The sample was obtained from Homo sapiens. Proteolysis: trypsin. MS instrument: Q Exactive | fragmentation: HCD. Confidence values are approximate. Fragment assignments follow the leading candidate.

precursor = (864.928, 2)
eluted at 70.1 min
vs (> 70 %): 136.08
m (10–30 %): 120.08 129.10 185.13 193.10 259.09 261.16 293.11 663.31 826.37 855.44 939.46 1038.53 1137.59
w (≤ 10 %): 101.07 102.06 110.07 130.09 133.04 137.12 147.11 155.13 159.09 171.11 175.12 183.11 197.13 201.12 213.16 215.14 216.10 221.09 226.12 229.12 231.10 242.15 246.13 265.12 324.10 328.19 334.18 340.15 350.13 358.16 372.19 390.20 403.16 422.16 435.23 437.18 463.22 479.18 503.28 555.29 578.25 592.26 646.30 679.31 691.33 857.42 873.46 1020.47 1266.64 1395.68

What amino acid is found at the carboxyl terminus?
Lysine, written K.

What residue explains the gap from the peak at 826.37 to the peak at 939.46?
Taking the difference yields 113.09, in agreement with leucine or isoleucine (L/I), residue mass 113.08.

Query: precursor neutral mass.
A neutral mass of 1727.841 Da follows from (m/z − 1.00728) × 2.

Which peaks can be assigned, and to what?
102.06: imm. E
129.10: y1-H2O
130.09: y1-NH3
133.04: imm. C(cam)
136.08: imm. Y
147.11: y1
171.11: b2
193.10: internal GY-CO
201.12: internal EV-CO
213.16: internal VL
221.09: internal GY
229.12: internal EV
231.10: internal EE-CO
259.09: internal EE
261.16: y2
265.12: internal YE-CO
293.11: internal YE
324.10: internal YC(cam)
328.19: internal EVV
334.18: b3
340.15: internal EEV-H2O
350.13: internal GYE
358.16: internal EEV
372.19: y3-H2O
390.20: y3
403.16: internal C(cam)LE
422.16: internal YEE
437.18: internal LYC(cam)
463.22: b4
479.18: internal GYEE
503.28: y4
592.26: b5
663.31: y5
691.33: b6
826.37: y6
939.46: y7
1038.53: y8
1137.59: y9
1266.64: y10
1395.68: y11

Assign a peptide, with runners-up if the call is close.
LGYEEVVLYC(cam)LENK (prob. 99%)

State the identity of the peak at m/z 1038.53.
m/z 1038.53 is assigned as y8, that is, the last 8 residues (VLYCLENK), charge 1+.

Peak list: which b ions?
b2, b3, b4, b5 and b6.